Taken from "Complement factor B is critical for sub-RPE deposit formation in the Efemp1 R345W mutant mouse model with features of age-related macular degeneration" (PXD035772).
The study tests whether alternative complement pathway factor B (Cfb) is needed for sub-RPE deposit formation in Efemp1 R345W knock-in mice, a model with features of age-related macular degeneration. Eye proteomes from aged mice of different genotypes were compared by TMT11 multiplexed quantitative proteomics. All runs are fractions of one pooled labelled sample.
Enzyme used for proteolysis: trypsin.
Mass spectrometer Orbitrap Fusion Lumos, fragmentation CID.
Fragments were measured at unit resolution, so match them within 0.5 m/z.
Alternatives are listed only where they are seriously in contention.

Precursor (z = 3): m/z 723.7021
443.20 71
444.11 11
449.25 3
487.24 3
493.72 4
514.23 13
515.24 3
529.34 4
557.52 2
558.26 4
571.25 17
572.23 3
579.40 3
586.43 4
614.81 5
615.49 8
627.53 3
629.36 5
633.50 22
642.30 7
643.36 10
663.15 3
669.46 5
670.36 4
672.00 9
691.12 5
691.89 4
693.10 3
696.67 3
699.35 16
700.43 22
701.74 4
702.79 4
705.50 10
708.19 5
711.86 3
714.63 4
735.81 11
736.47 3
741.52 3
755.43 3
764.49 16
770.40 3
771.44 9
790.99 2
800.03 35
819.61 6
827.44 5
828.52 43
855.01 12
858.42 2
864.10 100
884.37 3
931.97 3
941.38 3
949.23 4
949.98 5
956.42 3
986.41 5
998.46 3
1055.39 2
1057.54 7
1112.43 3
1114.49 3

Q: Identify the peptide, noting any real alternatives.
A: (+229.16)-GTVAAAASGAAGGGGGGAGAGAPGGGR [99%]

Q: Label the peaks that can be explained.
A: 443.20 (y5), 444.11 (y5 M+1), 487.24 (b3), 514.23 (y6), 515.24 (y6 M+1), 558.26 (b4), 571.25 (y7), 572.23 (y7 M+1), 614.81 (b14^2+), 629.36 (b5), 642.30 (y8), 643.36 (b15^2+), 672.00 (b16^2+), 699.35 (y9), 700.43 (b6 or b17^2+), 735.81 (b18^2+ or y21^2+), 764.49 (b19^2+), 770.40 (y10), 771.44 (b7), 800.03 (b20^2+), 827.44 (y11), 828.52 (b21^2+), 855.01 (b22-18^2+), 858.42 (b8), 864.10 (b22^2+), 884.37 (y12), 998.46 (y14), 1055.39 (y15), 1057.54 (b11), 1112.43 (y16), 1114.49 (b12)

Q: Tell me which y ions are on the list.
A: y5, y6, y7, y8, y9, y10, y11, y12, y14, y15 and y16.

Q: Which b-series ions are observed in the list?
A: b3, b4, b5, b7, b8, b11, b12, b14, b15, b16, b19, b20, b21 and b22.

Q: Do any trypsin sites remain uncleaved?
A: No missed cleavages.